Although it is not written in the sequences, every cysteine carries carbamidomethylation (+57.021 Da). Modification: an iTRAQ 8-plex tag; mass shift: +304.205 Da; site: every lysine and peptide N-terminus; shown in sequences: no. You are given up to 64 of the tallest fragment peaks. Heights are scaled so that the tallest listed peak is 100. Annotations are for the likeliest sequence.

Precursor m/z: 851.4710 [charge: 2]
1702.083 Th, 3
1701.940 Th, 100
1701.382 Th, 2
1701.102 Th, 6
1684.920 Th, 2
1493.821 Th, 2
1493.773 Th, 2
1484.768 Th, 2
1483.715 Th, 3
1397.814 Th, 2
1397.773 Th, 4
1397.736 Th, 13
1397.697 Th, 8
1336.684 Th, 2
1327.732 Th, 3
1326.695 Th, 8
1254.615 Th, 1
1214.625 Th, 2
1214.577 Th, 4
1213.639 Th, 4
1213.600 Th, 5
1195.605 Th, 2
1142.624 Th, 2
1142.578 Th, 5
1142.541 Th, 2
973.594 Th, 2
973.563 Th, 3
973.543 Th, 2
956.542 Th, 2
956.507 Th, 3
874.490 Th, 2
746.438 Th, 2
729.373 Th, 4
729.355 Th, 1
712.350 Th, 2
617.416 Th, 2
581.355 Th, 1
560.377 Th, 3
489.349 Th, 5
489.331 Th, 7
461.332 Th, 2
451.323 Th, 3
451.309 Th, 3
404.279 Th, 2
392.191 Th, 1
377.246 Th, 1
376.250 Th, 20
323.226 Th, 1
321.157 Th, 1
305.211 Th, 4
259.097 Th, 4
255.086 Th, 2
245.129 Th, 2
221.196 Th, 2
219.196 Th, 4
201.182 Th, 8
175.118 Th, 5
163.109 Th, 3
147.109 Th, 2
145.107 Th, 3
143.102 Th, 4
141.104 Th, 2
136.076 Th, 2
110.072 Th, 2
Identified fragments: 175.12 (y1 +R), 729.37 (y5), 956.51 (y8 +AGV), 1142.58 (y10 +GE), 1213.60 (y11 +A), 1326.70 (y12 +I), 376.25 (b1 +A), 489.33 (b2 +I), 560.38 (b3 +A), 746.44 (b5 +GE), 874.49 (b7 +AG), 973.56 (b8 +V), 321.16 (y2-NH3), 712.35 (y5-NH3), 1195.61 (y11-H2O), 461.33 (a2), 136.08 (Y immonium), 305.21 (intact tag)
Potential peptides:
#1 AIAGEAGVPFFYR [99%]
Calculated monoisotopic mass: 1700.9193 Da
Error: +4.8 ppm
Intensity explained: 26%
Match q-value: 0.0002
Measured neutral mass: 1700.927 Da

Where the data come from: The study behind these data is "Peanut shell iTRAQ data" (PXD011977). Derived from Arachis hypogaea. Experimental condition: run type: fraction series; material: shell; extract: high-pH reversed-phase peptide fraction; itraq channels: mixed treatment conditions. Digest: trypsin. Instrument = TripleTOF 5600.